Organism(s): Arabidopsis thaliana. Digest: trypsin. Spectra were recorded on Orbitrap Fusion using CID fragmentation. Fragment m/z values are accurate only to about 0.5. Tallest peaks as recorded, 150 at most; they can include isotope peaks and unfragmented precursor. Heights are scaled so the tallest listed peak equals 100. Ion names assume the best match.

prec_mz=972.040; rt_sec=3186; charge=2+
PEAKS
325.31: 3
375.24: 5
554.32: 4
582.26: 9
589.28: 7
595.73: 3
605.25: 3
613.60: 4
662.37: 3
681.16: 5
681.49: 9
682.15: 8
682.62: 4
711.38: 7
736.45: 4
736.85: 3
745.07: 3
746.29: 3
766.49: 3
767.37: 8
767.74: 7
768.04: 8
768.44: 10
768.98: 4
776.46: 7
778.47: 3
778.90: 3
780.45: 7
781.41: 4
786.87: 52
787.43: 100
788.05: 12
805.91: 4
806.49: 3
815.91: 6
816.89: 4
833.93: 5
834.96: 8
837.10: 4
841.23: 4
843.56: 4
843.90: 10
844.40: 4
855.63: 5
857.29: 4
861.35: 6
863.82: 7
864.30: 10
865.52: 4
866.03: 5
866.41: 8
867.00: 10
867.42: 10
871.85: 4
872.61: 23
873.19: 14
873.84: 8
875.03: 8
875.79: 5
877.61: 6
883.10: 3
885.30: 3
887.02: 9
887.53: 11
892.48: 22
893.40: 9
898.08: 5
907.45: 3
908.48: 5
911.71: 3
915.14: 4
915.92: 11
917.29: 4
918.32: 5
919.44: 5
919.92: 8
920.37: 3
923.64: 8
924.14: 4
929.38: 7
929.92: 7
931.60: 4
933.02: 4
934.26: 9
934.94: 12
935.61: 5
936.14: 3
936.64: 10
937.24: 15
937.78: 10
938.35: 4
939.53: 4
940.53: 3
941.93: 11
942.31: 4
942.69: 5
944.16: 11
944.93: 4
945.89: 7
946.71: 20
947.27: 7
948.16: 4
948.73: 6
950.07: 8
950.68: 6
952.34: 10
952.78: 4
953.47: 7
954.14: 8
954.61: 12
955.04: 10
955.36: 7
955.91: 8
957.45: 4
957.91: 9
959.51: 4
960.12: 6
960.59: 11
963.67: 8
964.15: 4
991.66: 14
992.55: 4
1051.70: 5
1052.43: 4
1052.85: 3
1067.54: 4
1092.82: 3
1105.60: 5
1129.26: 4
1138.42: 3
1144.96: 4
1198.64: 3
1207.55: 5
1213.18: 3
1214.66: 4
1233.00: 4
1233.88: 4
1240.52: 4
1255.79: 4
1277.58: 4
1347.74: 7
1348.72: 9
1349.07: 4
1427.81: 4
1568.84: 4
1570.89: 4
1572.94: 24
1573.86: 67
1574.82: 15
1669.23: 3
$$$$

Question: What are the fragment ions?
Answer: 375.24 y3, 605.25 y5, 711.38 b7, 786.87 y14++, 843.90 y15++, 887.02 y16++, 892.48 y8, 893.40 y8 M+1, 935.61 b9-NH3, 936.64 y17++, 991.66 y9, 992.55 y9 M+1, 1051.70 b10, 1347.74 y12, 1568.84 b15, 1572.94 y14

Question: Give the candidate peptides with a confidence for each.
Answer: AVSIPKDQIVSSLTEVEK
Match probability: 99%

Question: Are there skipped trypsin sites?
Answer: The sequence shows 1: after K6.

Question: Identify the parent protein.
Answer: Calcium sensing receptor, chloroplastic (CAS, Q9FN48), residues 58 to 75; it is shared, with other genes numbering 2.